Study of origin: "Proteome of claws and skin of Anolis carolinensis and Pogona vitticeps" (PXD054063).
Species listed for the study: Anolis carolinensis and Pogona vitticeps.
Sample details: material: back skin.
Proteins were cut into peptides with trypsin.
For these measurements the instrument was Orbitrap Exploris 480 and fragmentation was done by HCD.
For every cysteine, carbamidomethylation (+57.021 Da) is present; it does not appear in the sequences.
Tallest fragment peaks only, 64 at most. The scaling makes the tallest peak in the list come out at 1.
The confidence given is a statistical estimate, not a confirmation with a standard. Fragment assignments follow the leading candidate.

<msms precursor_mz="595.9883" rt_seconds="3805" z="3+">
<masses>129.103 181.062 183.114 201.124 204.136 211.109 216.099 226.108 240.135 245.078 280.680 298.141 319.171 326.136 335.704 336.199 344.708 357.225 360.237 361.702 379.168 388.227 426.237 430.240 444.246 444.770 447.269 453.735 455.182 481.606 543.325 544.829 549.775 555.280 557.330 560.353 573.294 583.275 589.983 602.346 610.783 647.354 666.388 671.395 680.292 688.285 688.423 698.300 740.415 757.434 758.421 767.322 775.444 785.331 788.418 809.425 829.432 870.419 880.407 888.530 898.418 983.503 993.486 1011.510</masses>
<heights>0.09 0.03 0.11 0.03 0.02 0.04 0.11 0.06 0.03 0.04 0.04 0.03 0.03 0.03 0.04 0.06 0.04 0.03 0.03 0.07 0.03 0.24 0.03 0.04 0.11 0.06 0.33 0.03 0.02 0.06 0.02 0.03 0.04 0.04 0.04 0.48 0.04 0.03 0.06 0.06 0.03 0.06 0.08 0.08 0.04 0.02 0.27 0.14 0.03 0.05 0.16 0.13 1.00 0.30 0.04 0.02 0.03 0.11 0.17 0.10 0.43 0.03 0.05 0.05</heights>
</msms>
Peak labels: 775.444 is y7, 560.353 is y5, 898.418 is b8, 447.269 is y4, 785.331 is b7, 388.227 is y7^2+, 880.407 is b8-H2O, 758.421 is y7-NH3, 698.300 is b6, 767.322 is b7-H2O, 870.419 is a8, 183.114 is a2, 444.246 is internal KDSL, 216.099 is internal SQ, 888.530 is y8, 129.103 is y1-H2O, 666.388 is y12^2+, 671.395 is y6-NH3, 602.346 is y11^2+, 444.770 is y8^2+, 336.199 is y6-NH3^2+, 589.983 is p-H2O^3+, 1011.510 is b9, 993.486 is b9-H2O, 757.434 is y7-H2O, 245.078 is internal DE, 335.704 is y6-H2O^2+, 280.680 is y5^2+, 680.292 is b6-H2O, 211.109 is b2, 344.708 is y6^2+, 555.280 is a5, 788.418 is y14^2+, 430.240 is y4-NH3, 549.775 is b10^2+, 983.503 is a9, 326.136 is b3, 583.275 is b5, 201.124 is internal SL, 360.237 is y3, 298.141 is a3, 544.829 is y10^2+, 357.225 is internal LSR, 204.136 is y2, 543.325 is y5-NH3, 455.182 is b4
Possible sequences:
  [Gln->pyro-Glu]-QVDEKDSLISQLSRGK | 99%
Molecular formula: C75H128N22O28
Mass error: +9.1 ppm
Intensity explained: 86%
Backbone bonds with an ion: 13 of 15
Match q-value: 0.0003
Neutral mass: 1784.943 Da